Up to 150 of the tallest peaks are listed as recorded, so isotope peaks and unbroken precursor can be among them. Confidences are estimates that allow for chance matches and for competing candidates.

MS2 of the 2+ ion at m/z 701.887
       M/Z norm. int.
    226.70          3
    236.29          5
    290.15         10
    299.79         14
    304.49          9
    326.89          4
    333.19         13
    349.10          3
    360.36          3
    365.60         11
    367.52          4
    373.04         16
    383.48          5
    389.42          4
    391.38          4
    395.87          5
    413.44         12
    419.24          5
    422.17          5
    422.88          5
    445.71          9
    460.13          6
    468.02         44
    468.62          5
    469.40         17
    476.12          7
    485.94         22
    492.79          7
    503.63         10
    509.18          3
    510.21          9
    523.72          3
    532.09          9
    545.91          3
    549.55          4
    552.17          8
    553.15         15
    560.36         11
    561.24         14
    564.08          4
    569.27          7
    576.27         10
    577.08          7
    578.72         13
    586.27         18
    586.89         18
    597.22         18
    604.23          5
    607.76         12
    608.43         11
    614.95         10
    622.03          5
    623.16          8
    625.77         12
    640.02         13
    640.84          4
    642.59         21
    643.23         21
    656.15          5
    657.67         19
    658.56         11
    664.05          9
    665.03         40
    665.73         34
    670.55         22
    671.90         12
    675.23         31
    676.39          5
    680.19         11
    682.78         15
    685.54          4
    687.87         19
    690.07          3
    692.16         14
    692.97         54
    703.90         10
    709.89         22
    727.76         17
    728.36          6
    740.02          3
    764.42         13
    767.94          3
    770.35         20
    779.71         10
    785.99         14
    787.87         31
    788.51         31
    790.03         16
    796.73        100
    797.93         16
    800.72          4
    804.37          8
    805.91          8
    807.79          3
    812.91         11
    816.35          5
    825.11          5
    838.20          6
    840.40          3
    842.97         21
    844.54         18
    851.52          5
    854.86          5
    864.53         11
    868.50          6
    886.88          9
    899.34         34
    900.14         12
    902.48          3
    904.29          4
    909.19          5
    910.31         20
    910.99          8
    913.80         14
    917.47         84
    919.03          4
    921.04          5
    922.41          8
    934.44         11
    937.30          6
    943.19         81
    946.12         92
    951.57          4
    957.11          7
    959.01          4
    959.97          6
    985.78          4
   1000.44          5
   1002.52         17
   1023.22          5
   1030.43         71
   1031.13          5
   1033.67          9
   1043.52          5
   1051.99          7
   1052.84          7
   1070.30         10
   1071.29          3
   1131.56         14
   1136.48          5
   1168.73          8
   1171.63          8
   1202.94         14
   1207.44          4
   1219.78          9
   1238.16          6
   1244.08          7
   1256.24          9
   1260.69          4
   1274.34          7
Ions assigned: y2 = 333.19 | b4 = 373.04 | y5 = 560.36 | b6-H2O = 597.22 | y6 = 675.23 | y6+i = 676.39 | parent-H2O^2 = 692.97 | b7 = 728.36 | y7-H2O = 770.35 | y7 = 788.51 | y8 = 917.47 | y9 = 1030.43 | b11 = 1070.30 | b11+i = 1071.29 | y10 = 1131.56
Best match: TGLTIEIDGGLWK
Reliability: near certain
Other candidates: none
PTMs: none
Elemental formula: C64H103N15O20
Bond coverage: 7 of 12
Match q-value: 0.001
Protein: Elongation factor P (efp, A0A2T5IKH2)
Species: Trichococcus patagoniensis
Observed mass: 1401.759 Da

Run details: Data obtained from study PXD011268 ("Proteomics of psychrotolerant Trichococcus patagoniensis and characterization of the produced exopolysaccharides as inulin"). Sample organism: Trichococcus patagoniensis. Sample details: strain: DSM 18806T; material: cells; treatment: growth at 30 °C; extract: French press lysate, in-gel tryptic digest; fraction: gel slice c. For digestion, trypsin was used. Fragmentation by CID; spectra measured on LTQ Orbitrap. Fragment m/z values are accurate only to about 0.5.